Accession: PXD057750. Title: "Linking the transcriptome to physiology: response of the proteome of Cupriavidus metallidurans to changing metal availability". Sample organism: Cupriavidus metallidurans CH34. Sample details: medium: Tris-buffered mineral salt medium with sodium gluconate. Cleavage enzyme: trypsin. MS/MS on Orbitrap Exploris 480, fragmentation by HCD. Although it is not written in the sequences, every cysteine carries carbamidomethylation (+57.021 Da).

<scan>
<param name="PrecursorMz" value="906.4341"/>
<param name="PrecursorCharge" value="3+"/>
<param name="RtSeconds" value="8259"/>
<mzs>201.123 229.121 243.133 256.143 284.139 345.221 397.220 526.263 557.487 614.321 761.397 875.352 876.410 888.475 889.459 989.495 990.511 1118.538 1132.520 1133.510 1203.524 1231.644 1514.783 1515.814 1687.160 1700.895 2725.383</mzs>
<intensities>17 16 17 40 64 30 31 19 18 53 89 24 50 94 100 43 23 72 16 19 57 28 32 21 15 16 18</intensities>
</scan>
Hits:
1) SHTFDTADVTGAPWIEIDFPGDVAR - 90%
Mods: none; Mass error: +1.3 ppm; Share of listed intensity explained: 65%; Bond coverage: 9 of 24; Protein match: ADP-glucose pyrophosphorylase (Rmet_1807, Q1LME0); Location: 211-235; Protein's organism: Cupriavidus metallidurans; Stretches of unproven order: S1-D8, V9-A12, P13-W14, P20-D22, V23-R25
Ion assignments:
- y3, 345.22
- y6, 614.32
- y7, 761.40
- y8, 876.41
- y9, 989.50
- y10, 1118.54
- y11, 1231.64
- y13, 1514.78
- b8, 875.35
- b12, 1203.52
- internal-VT, 201.12
- internal-IE, 243.13
- internal-PW-CO, 256.14
- internal-PW, 284.14
- internal-PWI, 397.22
- internal-PWIE, 526.26